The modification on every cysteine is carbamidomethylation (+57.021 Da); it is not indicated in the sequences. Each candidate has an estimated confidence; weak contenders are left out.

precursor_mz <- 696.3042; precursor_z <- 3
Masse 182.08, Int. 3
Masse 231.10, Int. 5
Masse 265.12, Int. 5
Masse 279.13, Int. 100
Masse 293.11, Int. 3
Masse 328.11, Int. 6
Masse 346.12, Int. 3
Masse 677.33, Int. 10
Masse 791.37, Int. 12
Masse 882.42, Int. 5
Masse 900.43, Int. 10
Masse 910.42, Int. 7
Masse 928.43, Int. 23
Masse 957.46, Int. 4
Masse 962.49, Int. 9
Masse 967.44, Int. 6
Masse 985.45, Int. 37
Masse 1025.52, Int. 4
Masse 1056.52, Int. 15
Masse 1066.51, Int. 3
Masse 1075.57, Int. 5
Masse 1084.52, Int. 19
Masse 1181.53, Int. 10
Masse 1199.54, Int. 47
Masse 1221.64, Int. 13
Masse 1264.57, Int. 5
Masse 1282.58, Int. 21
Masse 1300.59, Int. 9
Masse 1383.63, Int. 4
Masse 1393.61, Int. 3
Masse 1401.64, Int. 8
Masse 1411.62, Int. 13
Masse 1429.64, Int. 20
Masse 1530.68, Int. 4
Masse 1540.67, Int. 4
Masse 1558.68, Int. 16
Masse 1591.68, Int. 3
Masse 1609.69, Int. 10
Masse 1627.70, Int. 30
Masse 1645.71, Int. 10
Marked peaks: y1 at 182.08, y2 at 279.13, b2 at 293.11, b5 at 677.33, b6 at 791.37, b7 at 928.43, b8 at 985.45, b9 at 1084.52, b10 at 1199.54, b11 at 1300.59, b12 at 1429.64, b13 at 1558.68, b14 at 1645.71, b7-H2O at 910.42, b8-H2O at 967.44, b9-H2O at 1066.51, b10-H2O at 1181.53, b11-H2O at 1282.58, b12-H2O at 1411.62, b13-H2O at 1540.67, b14-H2O at 1627.70, a2 at 265.12, a7 at 900.43, a8 at 957.46, a9 at 1056.52, a12 at 1401.64, a13 at 1530.68, int(TE) at 231.10, int(DTE-H2O) at 328.11, int(DTE) at 346.12
Ranking:
- EYIRDNHGVDTEESYPY (99%)
Mods: none
Chemical formula: C91H127N23O34
Calculated monoisotopic mass: 2085.8916 Da
Error: -0.4 ppm
Intensity explained: 88%
Bonds covered: 13 of 16
Source protein: Cathepsin L-like (cpl-1, O45734)
Organism: Caenorhabditis elegans

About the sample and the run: Biological source: Caenorhabditis elegans. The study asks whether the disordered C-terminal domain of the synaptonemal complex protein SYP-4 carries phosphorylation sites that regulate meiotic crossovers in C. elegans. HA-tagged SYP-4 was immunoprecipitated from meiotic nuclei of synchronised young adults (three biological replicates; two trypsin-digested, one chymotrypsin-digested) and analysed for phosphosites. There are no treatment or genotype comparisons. The sample: strain: syp-4::ha(ie29); gfp::cosa-1(meIs8); genotype: HA-tagged SYP-4, GFP-tagged COSA-1; material: meiotic nuclei from germline; time: young adult (48 hours after L1); medium: peptone-enriched nematode growth medium with E. coli OP50; treatment: bait: anti-HA antibody (SYP-4::HA); extract: anti-HA immunoprecipitation, in-gel digestion. The protease here was chymotrypsin.